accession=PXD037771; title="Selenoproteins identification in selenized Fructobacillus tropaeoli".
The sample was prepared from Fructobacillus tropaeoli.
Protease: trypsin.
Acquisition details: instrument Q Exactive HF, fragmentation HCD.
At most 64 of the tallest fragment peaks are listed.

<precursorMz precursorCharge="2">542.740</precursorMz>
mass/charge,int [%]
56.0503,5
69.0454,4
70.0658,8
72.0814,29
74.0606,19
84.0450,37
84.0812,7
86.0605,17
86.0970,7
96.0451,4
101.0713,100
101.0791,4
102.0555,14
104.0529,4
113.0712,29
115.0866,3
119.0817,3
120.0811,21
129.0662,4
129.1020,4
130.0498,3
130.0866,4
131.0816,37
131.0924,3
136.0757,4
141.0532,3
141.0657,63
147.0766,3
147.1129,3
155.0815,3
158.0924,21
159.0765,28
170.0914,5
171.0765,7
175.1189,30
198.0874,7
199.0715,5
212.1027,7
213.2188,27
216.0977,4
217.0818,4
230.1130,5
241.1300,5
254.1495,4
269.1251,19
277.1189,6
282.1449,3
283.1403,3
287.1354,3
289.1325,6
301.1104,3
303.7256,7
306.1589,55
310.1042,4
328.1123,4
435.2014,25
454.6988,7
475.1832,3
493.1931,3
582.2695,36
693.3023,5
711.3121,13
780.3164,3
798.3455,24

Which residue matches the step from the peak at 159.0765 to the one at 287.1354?
Gap of 128.0589 observed, consistent with residue mass 128.0586 for glutamine (Q).

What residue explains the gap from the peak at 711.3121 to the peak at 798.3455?
Subtraction gives 87.0334, which matches the residue mass of serine (S) (87.0320).

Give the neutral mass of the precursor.
Taking the proton mass 1.00728 off the m/z and then multiplying by 2 gives 1083.465 Da.

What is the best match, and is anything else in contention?
1) GTQSEFEMR	confident, 99%

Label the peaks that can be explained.
175.1189 y(1) +R
306.1589 y(2) +M
435.2014 y(3) +E
582.2695 y(4) +F
711.3121 y(5) +E
798.3455 y(6) +S
159.0765 b(2) +GT
287.1354 b(3) +Q
158.0924 y(1)-NH3
289.1325 y(2)-NH3
693.3023 y(5)-H2O
454.6988 y(7)-H2O 2+
141.0657 b(2)-H2O
269.1251 b(3)-H2O
131.0816 a(2)
198.0874 QS-H2O internal
199.0715 SE-H2O internal
212.1027 TQ-H2O internal
216.0977 QS internal
217.0818 SE internal
230.1130 TQ internal
277.1189 EF internal
493.1931 SEFE internal
74.0606 immonium T
84.0450 immonium E-H2O
101.0713 immonium Q
102.0555 immonium E
104.0529 immonium M
120.0811 immonium F

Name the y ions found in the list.
y1, y2, y3, y4, y5 and y6.

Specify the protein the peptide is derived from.
Proline--tRNA ligase (proS, A0ABM9MRV8), residues 551 to 559.